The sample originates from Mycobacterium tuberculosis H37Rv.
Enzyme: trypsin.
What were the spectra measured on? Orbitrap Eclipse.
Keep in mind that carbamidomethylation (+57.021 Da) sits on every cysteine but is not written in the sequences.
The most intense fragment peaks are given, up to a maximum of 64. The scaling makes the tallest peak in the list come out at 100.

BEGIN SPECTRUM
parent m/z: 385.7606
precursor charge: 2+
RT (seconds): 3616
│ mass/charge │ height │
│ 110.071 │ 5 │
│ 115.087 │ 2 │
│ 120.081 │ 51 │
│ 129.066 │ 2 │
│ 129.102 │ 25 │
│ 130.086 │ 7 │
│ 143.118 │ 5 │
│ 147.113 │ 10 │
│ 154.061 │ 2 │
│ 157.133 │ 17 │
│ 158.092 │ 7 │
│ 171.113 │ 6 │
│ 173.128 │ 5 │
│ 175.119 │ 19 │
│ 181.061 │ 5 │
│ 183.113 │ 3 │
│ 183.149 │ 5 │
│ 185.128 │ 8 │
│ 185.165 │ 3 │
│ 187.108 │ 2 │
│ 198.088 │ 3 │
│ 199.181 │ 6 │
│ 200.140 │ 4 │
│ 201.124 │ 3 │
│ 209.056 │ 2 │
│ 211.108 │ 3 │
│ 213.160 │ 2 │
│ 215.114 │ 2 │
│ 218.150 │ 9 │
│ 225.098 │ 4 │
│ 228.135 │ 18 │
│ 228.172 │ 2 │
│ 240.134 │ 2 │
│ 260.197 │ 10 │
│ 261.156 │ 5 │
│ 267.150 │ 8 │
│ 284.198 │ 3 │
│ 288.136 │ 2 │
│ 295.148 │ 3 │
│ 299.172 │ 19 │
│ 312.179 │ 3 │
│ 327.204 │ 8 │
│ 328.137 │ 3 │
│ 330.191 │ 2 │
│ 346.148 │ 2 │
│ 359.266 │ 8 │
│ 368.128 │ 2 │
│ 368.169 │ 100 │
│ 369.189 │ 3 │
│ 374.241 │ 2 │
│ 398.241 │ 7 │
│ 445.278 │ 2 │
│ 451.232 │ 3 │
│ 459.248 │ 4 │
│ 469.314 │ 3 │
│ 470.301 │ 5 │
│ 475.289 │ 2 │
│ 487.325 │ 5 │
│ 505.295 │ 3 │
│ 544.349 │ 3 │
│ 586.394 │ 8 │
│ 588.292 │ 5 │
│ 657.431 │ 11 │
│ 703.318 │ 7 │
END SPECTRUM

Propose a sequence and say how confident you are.
#1 LAVQVLK, very high, 99%

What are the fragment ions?
y1-H2O 129.10
y1-NH3 130.09
y1 147.11
a2 157.13
b2 185.13
y2 260.20
b3 284.20
y3 359.27
y4-H2O 469.31
y4-NH3 470.30
y4 487.33
y5 586.39
y6 657.43

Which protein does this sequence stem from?
Putative diacyglycerol O-acyltransferase Rv2285 (Rv2285, P9WKB5), residues 231 to 237.

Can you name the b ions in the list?
b2 and b3.

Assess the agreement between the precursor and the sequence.
Computed m/z 385.7604, giving +0.6 ppm error.